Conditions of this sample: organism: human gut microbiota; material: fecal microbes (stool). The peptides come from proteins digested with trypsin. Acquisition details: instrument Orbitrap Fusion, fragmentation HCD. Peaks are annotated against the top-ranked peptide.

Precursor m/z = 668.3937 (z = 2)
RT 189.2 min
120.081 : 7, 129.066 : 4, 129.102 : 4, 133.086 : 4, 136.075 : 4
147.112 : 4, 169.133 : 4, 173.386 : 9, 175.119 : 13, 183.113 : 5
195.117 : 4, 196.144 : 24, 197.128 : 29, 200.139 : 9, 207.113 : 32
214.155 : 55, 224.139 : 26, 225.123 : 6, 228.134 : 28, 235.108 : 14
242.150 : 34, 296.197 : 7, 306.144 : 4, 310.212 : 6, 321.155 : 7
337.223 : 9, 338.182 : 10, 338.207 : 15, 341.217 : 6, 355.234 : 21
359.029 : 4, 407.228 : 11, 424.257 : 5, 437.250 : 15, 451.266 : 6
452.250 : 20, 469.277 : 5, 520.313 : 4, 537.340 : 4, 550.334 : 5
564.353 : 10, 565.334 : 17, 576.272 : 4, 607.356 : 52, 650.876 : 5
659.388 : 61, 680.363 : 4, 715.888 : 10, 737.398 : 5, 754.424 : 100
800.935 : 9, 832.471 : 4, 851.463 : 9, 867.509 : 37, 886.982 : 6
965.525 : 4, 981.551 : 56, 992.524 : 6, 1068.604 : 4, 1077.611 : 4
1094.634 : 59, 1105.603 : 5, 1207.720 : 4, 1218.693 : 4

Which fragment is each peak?
175.119 -> y1; 338.182 -> y2; 437.250 -> y3; 550.334 -> y4; 607.356 -> y5; 754.424 -> y6; 867.509 -> y7; 981.551 -> y8; 1094.634 -> y9; 1207.720 -> y10; 242.150 -> b2; 355.234 -> b3; 469.277 -> b4; 321.155 -> y2-NH3; 737.398 -> y6-NH3; 1077.611 -> y9-NH3; 224.139 -> b2-H2O; 225.123 -> b2-NH3; 337.223 -> b3-H2O; 338.207 -> b3-NH3; 451.266 -> b4-H2O; 452.250 -> b4-NH3; 564.353 -> b5-H2O; 565.334 -> b5-NH3; 214.155 -> a2; 659.388 -> precursor-H2O 2+; 200.139 -> int(LN-CO); 228.134 -> int(LN); 341.217 -> int(LLN); 120.081 -> imm F; 136.075 -> imm Y

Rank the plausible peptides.
1. QLLNIFGIVYR, near certain

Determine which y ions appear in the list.
y1, y2, y3, y4, y5, y6, y7, y8, y9 and y10.

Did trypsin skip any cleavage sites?
None were missed.